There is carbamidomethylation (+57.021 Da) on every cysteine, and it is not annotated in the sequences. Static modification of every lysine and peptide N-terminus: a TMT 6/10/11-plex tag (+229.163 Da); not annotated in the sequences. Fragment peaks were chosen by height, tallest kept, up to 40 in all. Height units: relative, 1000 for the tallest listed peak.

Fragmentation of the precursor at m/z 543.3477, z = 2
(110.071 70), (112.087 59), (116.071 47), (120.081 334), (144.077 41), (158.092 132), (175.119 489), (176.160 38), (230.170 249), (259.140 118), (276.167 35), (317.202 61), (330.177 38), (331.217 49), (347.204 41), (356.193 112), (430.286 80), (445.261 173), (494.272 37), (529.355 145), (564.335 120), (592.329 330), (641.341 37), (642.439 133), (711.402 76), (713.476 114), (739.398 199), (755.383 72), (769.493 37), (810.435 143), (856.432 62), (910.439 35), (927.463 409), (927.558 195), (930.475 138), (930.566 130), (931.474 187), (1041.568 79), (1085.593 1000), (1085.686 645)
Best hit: SLVLAPTR
Confidence: almost certain, 99%
Mods: only the fixed ones | Formula: C46[13C]4H89N12[15N]O13 | Monoisotopic mass: 1084.6807 Da | Precursor error: +0.1 ppm | Matched intensity: 37% | Bonds covered: 7 of 7 | Cleavage: one end was not made by the enzyme | Order taken from the database: none
Assigned peaks:
(110.071 70) (unassigned), (112.087 59) (imm R-NH3), (116.071 47) (unassigned), (120.081 334) (unassigned), (144.077 41) (unassigned), (158.092 132) (y1-NH3), (175.119 489) (y1), (176.160 38) (unassigned), (230.170 249) (whole tag), (259.140 118) (y2-NH3), (276.167 35) (y2), (317.202 61) (b1), (330.177 38) (unassigned), (331.217 49) (unassigned), (347.204 41) (unassigned), (356.193 112) (y3-NH3), (430.286 80) (b2), (445.261 173) (unassigned), (494.272 37) (unassigned), (529.355 145) (b3), (564.335 120) (unassigned), (592.329 330) (unassigned), (641.341 37) (unassigned), (642.439 133) (b4), (711.402 76) (unassigned), (713.476 114) (b5), (739.398 199) (unassigned), (755.383 72) (unassigned), (769.493 37) (y7), (810.435 143) (unassigned), (856.432 62) (unassigned), (910.439 35) (unassigned), (927.463 409) (unassigned), (927.558 195) (unassigned), (930.475 138) (unassigned), (930.566 130) (unassigned), (931.474 187) (unassigned), (1041.568 79) (unassigned), (1085.593 1000) (unassigned), (1085.686 645) (precursor)

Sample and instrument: Origin (species): Homo sapiens. Experimental condition: material: esophageal biopsy; multiplexed: Barrett's esophagus, paired adjacent normal and non-Barrett's control biopsies. Enzyme used for proteolysis: trypsin. Which instrument? Q Exactive HF-X. The peak lists were processed by MaxQuant, which moves fragments of known charge to their 1+ m/z.